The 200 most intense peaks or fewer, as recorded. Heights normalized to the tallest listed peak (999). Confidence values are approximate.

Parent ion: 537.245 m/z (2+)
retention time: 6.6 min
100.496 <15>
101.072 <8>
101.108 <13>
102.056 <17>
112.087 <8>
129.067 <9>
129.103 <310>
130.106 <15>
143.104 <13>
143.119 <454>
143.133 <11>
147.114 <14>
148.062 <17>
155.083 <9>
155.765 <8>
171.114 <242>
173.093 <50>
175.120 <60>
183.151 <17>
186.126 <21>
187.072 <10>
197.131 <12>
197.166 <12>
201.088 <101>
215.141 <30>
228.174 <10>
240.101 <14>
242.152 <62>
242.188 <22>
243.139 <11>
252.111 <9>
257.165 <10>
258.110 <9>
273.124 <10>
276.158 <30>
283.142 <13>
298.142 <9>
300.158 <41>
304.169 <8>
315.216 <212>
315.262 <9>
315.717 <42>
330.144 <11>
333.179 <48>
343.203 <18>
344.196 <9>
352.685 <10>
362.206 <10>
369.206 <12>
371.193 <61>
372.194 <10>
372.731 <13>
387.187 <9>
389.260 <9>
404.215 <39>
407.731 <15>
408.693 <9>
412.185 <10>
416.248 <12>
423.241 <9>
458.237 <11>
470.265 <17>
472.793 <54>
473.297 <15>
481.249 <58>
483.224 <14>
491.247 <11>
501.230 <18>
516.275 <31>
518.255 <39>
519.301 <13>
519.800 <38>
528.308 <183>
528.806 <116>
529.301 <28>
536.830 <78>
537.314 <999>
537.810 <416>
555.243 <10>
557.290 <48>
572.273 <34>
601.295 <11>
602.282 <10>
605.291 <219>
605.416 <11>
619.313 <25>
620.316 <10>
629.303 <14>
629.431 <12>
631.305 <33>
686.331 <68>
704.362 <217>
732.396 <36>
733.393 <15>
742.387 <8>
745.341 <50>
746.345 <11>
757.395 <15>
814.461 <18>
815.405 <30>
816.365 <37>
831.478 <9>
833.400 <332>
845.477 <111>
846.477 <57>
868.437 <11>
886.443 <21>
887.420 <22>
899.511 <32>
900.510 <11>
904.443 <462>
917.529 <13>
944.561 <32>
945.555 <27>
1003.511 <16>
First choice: EGAANDFGHR (very likely, 90%)
Modifications: none | Formula: C44H64N16O16 | Monoisotopic mass: 1072.4686 Da | Share of listed intensity explained: 4% | Cleavages seen: 7 of 9 | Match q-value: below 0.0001 | Protein match: Chaperone protein HtpG (htpG, A0A8S0XBU3) | Residues: 371-380 | Organism: Acididesulfobacillus acetoxydans | Precursor neutral mass: 1072.475 Da | Residues whose order the peaks leave open: E1-G2, G8-H9
Identified fragments: [(102.056, "a1"), (112.087, "immonium R-NH3"), (175.120, "y1"), (187.072, "b2"), (240.101, "b3-H2O"), (258.110, "b3"), (369.206, "y3"), (408.693, "y7++"), (516.275, "y4"), (631.305, "y5"), (745.341, "y6"), (746.345, "y6 M+1"), (887.420, "y8")]
Apparently also in the isolation window: AVAEVSNAGKE (2+, m/z 537.78): y1 148.062, b2 171.114, b3 242.152, y2 276.158, y3 333.179, b4 371.193, y4 404.215, b5 470.265, y6 605.291, y7 704.362, y8 833.400, y9 904.443, y10 1003.511

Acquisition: In terms of species, the sample is from Acididesulfobacillus acetoxydans. Recorded for this sample: strain: DSM 29876; material: cells; medium: anoxic basal medium with glycerol and yeast extract; time: mid-exponential phase; treatment: nitrate as electron acceptor (20 mM nitrate). The proteins underwent trypsin digestion. The peptide ions were fragmented by HCD; the mass spectrometer was Orbitrap Exploris 480.